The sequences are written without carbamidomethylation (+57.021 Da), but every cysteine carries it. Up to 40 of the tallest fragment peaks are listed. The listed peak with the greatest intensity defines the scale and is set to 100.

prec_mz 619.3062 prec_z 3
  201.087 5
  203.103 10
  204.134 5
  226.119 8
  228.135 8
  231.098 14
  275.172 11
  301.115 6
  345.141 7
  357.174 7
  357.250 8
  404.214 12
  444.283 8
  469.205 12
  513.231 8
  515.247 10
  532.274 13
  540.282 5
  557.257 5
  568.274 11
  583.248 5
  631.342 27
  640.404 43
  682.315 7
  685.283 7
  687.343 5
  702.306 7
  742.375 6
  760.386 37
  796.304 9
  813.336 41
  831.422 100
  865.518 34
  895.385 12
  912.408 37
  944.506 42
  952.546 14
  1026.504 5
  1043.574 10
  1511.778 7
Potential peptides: {"TENPAN(+0.98)GQVIAEVQEAGK": "probable"}
Elemental formula: C77H126N22O31
Protein: aldehyde dehydrogenase (NAD(+)) (LOC113503573, A0A7E5WMP6)
Residues: 50-67
Protein's organism: Trichoplusia ni
Precursor neutral mass: 1854.897 Da
Residues whose order the peaks leave open: T1-E2, P4-A5, N6-G7, G17-K18
Peak annotations:
m/z 831.422: y8
m/z 944.506: y9
m/z 813.336: b8
m/z 912.408: b9
m/z 760.386: y7
m/z 631.342: y6
m/z 231.098: b2
m/z 532.274: y5
m/z 469.205: internal PAN(+0.98)GQ
m/z 895.385: b9-NH3
m/z 404.214: y4
m/z 275.172: y3
m/z 568.274: internal PAN(+0.98)GQV
m/z 203.103: a2
m/z 1043.574: y10
m/z 515.247: y5-NH3
m/z 796.304: b8-NH3
m/z 513.231: b5
m/z 228.135: internal QV
m/z 345.141: b3
m/z 685.283: b7
m/z 1511.778: y15
m/z 357.174: internal EVQ
m/z 301.115: internal N(+0.98)GQ
m/z 742.375: y7-H2O
m/z 204.134: y2
m/z 201.087: internal AE

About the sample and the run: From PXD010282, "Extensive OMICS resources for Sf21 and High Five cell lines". Species listed for the study: Spodoptera frugiperda and Trichoplusia ni. Sample conditions: strain: High Five; material: cells; extract: tryptic peptides, high pH reversed-phase prefractionated; method: MaxQuant Andromeda peak list, HCD FTMS. Protein digestion was performed with trypsin. Processing: isotope clusters collapsed and converted to charge 1; other peaks left as measured.